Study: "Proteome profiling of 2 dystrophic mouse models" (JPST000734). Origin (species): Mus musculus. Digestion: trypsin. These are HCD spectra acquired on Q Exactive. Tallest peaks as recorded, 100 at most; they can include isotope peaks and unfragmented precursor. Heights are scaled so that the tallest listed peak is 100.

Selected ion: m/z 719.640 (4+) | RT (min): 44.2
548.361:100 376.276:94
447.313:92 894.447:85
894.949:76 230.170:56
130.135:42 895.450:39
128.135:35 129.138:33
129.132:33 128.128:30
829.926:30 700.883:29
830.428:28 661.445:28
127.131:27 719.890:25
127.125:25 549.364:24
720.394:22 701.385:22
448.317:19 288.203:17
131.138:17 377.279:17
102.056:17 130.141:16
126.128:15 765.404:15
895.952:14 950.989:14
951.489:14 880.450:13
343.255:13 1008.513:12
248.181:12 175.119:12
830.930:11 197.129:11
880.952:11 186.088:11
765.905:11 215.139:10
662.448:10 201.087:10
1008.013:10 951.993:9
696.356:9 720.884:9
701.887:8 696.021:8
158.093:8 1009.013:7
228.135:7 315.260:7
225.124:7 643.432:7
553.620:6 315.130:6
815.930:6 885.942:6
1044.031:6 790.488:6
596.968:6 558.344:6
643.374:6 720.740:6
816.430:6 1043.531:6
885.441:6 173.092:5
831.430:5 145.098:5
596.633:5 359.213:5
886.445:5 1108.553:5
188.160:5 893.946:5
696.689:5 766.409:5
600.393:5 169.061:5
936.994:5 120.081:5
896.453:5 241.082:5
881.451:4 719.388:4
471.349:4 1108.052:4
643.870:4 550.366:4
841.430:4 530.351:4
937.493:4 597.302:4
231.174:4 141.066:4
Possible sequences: {"IK[+229.1629]EVTERAEDEEEINAELTAK[+229.1629]": "99%"}
Molecular formula: C117[13C]8H209N29[15N]2O45
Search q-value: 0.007
Neutral mass: 2874.531 Da
Order not shown by the fragments: I1-K2, V4-E9
Marked peaks: immonium E = 102.056; tag reporter = 126.128; tag reporter = 127.125; tag reporter = 127.131; tag reporter = 128.128; tag reporter = 128.135; tag reporter = 129.132; tag reporter = 129.138; tag reporter = 130.135; tag reporter = 130.141; tag reporter = 131.138; int. TA-CO = 145.098; int. NA-CO = 158.093; int. TA = 173.092; int. NA = 186.088; int. LT-H2O = 197.129; int. AE = 201.087; int. LT = 215.139; int. IN = 228.135; whole tag = 230.170; whole tag isotope = 231.174; int. NAE = 315.130; y1 = 376.276; y1 isotope = 377.279; y2 = 447.313; y2 isotope = 448.317; b2 = 471.349; y3-H2O = 530.351; y3 = 548.361; y3 isotope = 549.364; y3 2nd isotope = 550.366; b12 3+ = 553.620; b13 3+ = 596.633; b13 3+ isotope = 596.968; b13 3+ 2nd isotope = 597.302; b3 = 600.393; b9 2+ = 643.374; y4-H2O = 643.432; b9 2+ isotope = 643.870; y4 = 661.445; y4 isotope = 662.448; b16 3+ = 696.021; b16 3+ isotope = 696.356; b16 3+ 2nd isotope = 696.689; b10 2+ = 700.883; b10 2+ isotope = 701.385; b10 2+ 2nd isotope = 701.887; b11 2+ = 765.404; b11 2+ isotope = 765.905; b11 2+ 2nd isotope = 766.409; y5 = 790.488; b12 2+ = 829.926; b12 2+ isotope = 830.428; b12 2+ 2nd isotope = 830.930; b12 2+ 3rd isotope = 831.430; b13-H2O 2+ = 885.441; b13-H2O 2+ isotope = 885.942; b13-H2O 2+ 2nd isotope = 886.445; b13 2+ = 894.447; b13 2+ isotope = 894.949; b13 2+ 2nd isotope = 895.450; b13 2+ 3rd isotope = 895.952; b14 2+ = 950.989; b14 2+ isotope = 951.489; b14 2+ 2nd isotope = 951.993; b15 2+ = 1008.013; b15 2+ isotope = 1008.513; b15 2+ 2nd isotope = 1009.013; b16 2+ = 1043.531; b16 2+ isotope = 1044.031; b17 2+ = 1108.052; b17 2+ isotope = 1108.553